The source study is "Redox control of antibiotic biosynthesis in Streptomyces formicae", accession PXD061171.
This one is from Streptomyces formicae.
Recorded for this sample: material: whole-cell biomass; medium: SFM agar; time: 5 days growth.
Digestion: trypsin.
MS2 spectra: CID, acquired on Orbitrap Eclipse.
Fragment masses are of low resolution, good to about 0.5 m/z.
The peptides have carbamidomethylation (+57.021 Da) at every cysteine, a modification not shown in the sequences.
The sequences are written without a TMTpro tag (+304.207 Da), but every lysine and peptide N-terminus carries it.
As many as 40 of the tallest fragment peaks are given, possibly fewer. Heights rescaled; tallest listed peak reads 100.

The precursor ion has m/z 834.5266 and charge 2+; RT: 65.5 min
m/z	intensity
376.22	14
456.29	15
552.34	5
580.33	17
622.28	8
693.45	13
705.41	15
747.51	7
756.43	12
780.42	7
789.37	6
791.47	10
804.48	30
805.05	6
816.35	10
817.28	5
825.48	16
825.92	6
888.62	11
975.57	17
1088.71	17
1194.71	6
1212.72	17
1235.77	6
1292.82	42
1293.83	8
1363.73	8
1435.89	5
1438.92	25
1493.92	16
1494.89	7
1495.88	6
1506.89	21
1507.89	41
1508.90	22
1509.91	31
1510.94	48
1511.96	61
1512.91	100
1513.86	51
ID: AGFLSKPLAR
Conf.: 0.99
PTMs: only the fixed ones; Elemental formula: C65[13C]14H132N16[15N]4O18; Precursor mass error: +0.4 ppm; Share of listed intensity explained: 31%; Cleavages seen: 7 of 9; Source protein: Xaa-Pro dipeptidyl-peptidase C-terminal domain-containing protein (KY5_7108, A0A291QKT7); Position in protein: 458-467; Measured neutral mass: 1667.039 Da; Residues whose order the peaks leave open: P7-A9
Assigned peaks: {"b1": 376.22, "y4": 456.29, "a3": 552.34, "b3": 580.33, "b4": 693.45, "b9++": 747.51, "b5": 780.42, "precursor-H2O++": 825.48, "y5": 888.62, "y6": 975.57, "y7": 1088.71, "b6-H2O": 1194.71, "b6": 1212.72, "y8": 1235.77, "y9": 1292.82, "y9 M+1": 1293.83, "b9": 1493.92, "b9 M+1": 1494.89}